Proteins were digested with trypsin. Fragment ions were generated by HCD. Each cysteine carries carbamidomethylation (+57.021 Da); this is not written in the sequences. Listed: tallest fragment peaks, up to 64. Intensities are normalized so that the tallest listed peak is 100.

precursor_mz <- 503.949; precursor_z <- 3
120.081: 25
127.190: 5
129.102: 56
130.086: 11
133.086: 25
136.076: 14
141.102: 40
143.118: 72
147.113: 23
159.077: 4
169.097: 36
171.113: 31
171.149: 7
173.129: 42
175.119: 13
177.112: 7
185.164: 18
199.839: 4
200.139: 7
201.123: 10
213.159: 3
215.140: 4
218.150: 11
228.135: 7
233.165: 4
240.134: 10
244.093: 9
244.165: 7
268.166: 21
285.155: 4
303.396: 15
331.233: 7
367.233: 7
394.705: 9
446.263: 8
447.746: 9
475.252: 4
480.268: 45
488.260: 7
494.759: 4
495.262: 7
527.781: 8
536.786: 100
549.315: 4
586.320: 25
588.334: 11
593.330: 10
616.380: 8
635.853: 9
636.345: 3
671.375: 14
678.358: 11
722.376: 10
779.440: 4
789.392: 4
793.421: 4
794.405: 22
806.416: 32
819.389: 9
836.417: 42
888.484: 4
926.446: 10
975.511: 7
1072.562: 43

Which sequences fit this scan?
APAVVPSGDKIGEAAK 99%

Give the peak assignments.
536.786 is y11²⁺, 129.102 is y1-H2O, 480.268 is y15³⁺, 1072.562 is y11, 141.102 is a2, 169.097 is b2, 586.320 is y12²⁺, 147.113 is y1, 794.405 is b9, 268.166 is PAV internal, 671.375 is y14²⁺, 218.150 is y2, 130.086 is y1-NH3, 588.334 is y6, 201.123 is y2-NH3, 240.134 is b3, 635.853 is y13²⁺, 527.781 is y11-H2O²⁺, 367.233 is PAVV internal, 975.511 is y10, 488.260 is y10²⁺, 200.139 is y2-H2O, 475.252 is y5, 888.484 is y9